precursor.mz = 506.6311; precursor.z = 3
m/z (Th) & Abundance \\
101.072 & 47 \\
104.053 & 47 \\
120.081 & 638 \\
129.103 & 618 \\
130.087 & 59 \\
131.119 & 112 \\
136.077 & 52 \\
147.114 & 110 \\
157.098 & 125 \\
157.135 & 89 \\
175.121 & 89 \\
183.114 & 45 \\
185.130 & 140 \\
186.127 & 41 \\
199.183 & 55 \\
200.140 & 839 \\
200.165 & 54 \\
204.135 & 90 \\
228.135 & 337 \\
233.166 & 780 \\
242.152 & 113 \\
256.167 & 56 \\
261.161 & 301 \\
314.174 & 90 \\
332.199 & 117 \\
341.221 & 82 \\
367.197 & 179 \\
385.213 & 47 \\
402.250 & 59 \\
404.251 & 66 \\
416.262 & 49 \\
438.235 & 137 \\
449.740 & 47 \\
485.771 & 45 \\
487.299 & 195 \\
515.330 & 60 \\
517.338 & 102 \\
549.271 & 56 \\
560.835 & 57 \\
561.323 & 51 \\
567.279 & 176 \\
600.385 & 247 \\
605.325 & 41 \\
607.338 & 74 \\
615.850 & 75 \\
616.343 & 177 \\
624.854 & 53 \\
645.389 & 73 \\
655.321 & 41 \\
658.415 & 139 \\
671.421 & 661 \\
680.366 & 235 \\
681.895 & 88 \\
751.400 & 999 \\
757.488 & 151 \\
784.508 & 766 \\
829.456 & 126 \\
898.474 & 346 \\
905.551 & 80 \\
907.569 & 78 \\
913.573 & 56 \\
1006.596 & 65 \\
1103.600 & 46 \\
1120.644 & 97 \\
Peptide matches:
#1 GVLQNTFLQLKEK | confident, 99%
Theoretical neutral mass: 1516.8613 Da
Mass error: +6.7 ppm
Matched intensity: 22%
Backbone bonds with an ion: 9 of 12
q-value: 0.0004
Protein match: Nuclease SbcCD subunit C (DEACI_0396, A0A8S0VVR2)
Taxon: Acididesulfobacillus acetoxydans
Precursor neutral mass: 1516.871 Da
Residues whose order the peaks leave open: G1-V2, F7-L8, K11-E12
Fragment annotation:
  120.081 immonium F
  129.103 a_2
  616.343 y_10-NH3 2+
  157.098 b_2
  147.114 y_1
  517.338 y_4
  1120.644 y_9
  341.221 VLQ internal
  905.551 y_7
  615.850 y_10-H2O 2+
  645.389 y_5
  404.251 y_3
  1006.596 y_8
  130.087 y_1-NH3
  624.854 y_10 2+
  101.072 immonium Q
Likely interfering peptide: LFALEAYGK, charge 2, m/z 506.28; its peaks: y_2 204.135, b_2 261.161, b_3 332.199, y_3 367.197, y_4 438.235, y_5 567.279, y_6 680.366, y_7 751.400, y_8 898.474

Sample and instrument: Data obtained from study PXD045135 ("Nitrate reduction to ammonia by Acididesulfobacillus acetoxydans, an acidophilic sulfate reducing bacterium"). Sample source (organism): Acididesulfobacillus acetoxydans. Sample conditions: strain: DSM 29876; material: cells; medium: anoxic basal medium with glycerol and yeast extract; time: mid-exponential phase; treatment: nitrate as electron acceptor (20 mM nitrate). The sample was digested using trypsin. The mass spectrometer used was Orbitrap Exploris 480, with HCD as the fragmentation method.